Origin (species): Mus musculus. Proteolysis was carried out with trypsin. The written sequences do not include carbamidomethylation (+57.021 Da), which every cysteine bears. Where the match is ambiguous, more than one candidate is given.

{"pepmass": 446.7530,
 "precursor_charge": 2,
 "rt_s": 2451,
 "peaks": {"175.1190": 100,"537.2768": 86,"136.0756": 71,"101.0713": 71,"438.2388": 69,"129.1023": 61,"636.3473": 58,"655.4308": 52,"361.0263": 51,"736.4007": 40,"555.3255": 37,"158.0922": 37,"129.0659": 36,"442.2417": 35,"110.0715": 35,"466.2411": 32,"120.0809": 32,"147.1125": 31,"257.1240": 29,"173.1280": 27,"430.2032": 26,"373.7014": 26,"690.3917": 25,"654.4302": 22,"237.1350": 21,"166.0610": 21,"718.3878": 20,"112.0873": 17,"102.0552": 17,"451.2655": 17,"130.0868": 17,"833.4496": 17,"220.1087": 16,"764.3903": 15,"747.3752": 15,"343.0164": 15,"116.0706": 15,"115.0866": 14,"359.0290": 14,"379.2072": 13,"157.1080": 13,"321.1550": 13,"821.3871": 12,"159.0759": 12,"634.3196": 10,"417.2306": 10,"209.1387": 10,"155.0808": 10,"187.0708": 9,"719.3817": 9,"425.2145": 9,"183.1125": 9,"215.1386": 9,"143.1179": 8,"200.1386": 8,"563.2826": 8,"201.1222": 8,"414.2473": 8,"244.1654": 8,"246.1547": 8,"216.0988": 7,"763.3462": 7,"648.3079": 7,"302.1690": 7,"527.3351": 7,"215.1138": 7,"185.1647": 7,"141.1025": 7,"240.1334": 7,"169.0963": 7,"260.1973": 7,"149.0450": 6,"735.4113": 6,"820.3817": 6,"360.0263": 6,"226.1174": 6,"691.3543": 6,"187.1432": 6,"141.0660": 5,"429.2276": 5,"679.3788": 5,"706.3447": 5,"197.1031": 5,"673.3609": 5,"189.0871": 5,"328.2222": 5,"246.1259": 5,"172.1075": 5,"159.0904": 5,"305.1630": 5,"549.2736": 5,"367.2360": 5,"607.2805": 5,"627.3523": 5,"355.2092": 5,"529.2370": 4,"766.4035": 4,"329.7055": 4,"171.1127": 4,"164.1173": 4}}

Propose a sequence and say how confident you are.
#1 RGVELYR - 99%

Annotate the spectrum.
imm. E = 102.0552, imm. R-NH3 = 112.0873, imm. Y = 136.0756, y1-H2O = 157.1080, y1-NH3 = 158.0922, y1 = 175.1190, b2-NH3 = 197.1031, y2-NH3 = 321.1550, a4 = 414.2473, b4-NH3 = 425.2145, p-NH3 2+ = 438.2388, b4 = 442.2417, y3 = 451.2655, b5 = 555.3255, y4-NH3 = 563.2826, y5 = 679.3788, a6 = 690.3917, b6 = 718.3878, y6 = 736.4007
Further peaks fit a co-eluting peptide: GAQVASGFR (2+), giving b2 = 129.0659, b3 = 257.1240, y3 = 379.2072, y4 = 466.2411, y5 = 537.2768, y6 = 636.3473